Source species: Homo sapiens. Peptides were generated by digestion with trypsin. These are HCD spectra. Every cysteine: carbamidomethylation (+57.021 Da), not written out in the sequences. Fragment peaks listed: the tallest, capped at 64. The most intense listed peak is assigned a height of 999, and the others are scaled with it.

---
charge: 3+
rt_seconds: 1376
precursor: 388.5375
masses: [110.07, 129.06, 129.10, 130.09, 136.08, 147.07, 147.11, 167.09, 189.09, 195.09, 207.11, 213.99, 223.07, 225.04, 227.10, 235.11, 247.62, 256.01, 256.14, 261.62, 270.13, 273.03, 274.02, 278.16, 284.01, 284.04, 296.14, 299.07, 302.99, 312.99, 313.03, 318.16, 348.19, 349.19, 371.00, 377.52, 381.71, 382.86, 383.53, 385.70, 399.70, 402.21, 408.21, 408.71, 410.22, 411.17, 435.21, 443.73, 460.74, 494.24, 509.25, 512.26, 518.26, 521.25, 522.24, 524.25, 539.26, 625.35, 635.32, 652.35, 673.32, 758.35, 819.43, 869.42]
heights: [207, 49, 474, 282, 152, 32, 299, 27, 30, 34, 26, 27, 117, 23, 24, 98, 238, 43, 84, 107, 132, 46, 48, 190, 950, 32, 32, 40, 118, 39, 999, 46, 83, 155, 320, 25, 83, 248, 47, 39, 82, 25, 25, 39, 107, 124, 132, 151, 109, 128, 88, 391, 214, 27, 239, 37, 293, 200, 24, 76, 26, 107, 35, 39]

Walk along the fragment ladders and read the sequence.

Precursor m/z 388.5375, charge 3+, neutral mass 1162.591 Da.

The y series goes from the C-terminus, and its starting value is water plus a proton (19.018):
y1 147.11: +128.09 = K
y2 278.16: +131.05 = M
y3 349.19: +71.03 = A
y4 512.26: +163.07 = Y
y5 625.35: +113.09 = L/I
y7 819.43: +194.08 = tentatively G + H, order unknown
From the last y ion up to MH+: 344.17 = a gap, not read here

Starting from a proton (1.007), the b series reads from the N-terminus:
b? 402.21: +401.20 = a gap, not read here
b? 539.26: +137.05 = H
b? 652.35: +113.09 = L/I

From b 402.21, y 819.43 and the neutral mass: 57.03 = G

What the steps support is [344.17]GHLYAMK; they leave the rest open. Any L could be I.

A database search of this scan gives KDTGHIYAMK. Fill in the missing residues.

344.17: KDT, 344.170 by calculation
Calculated mass 1162.580 Da; observed 1162.591 Da.

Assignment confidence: 0.99
Fragment ions: imm(H) = 110.07, y1-H2O = 129.10, y1-NH3 = 130.09, imm(Y) = 136.08, y1 = 147.11, internal GH-CO = 167.09, internal GH = 195.09, internal YA-CO = 207.11, b2-NH3 = 227.10, internal YA = 235.11, b5-NH3^2+ = 261.62, b5^2+ = 270.13, y2 = 278.16, internal TGH = 296.14, b6-NH3^2+ = 318.16, internal IYA = 348.19, y3 = 349.19, y6^2+ = 381.71, precursor-NH3^3+ = 382.86, b7-NH3^2+ = 399.70, b4 = 402.21, b7^2+ = 408.21, y7^2+ = 410.22, internal DTGH = 411.17, b8-NH3^2+ = 435.21, b8^2+ = 443.73, y8^2+ = 460.74, b9^2+ = 509.25, y4 = 512.26, y9^2+ = 518.26, b5-H2O = 521.25, b5-NH3 = 522.24, b5 = 539.26, y5 = 625.35, b6-NH3 = 635.32, b6 = 652.35, y7 = 819.43, b8-NH3 = 869.42